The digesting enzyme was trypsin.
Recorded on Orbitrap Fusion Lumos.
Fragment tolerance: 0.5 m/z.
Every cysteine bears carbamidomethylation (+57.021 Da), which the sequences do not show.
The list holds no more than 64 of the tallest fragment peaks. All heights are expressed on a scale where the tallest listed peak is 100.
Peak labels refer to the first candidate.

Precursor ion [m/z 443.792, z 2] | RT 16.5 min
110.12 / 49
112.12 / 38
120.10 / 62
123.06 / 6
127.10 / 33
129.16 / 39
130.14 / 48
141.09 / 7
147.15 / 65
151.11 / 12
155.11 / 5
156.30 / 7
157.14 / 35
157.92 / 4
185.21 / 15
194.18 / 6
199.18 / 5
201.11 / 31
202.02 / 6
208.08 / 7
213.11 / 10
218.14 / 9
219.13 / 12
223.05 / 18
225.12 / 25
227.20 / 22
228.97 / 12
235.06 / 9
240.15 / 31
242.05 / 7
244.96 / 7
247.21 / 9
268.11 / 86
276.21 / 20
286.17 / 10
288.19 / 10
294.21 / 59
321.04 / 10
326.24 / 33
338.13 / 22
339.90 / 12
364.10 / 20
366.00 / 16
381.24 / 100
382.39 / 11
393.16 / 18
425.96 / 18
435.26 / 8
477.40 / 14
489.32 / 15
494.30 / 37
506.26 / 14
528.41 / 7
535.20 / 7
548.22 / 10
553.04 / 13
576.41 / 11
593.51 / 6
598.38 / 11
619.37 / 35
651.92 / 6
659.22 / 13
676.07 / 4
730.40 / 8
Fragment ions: 147.15 = y1+ +K, 294.21 = y2+ +F, 393.16 = y3+ +V, 506.26 = y4+ +L, 381.24 = b4+, 494.30 = b5+ +L, 593.51 = b6+ +V, 129.16 = y1-H2O+, 276.21 = y2-H2O+, 489.32 = y4-NH3+, 120.10 = imm. F, 382.39 = b4+ iso1
Top candidate: LPAVLVFK
Reliability: confident
Modifications: none | Calculated monoisotopic mass: 885.5688 Da | Explained intensity: 34%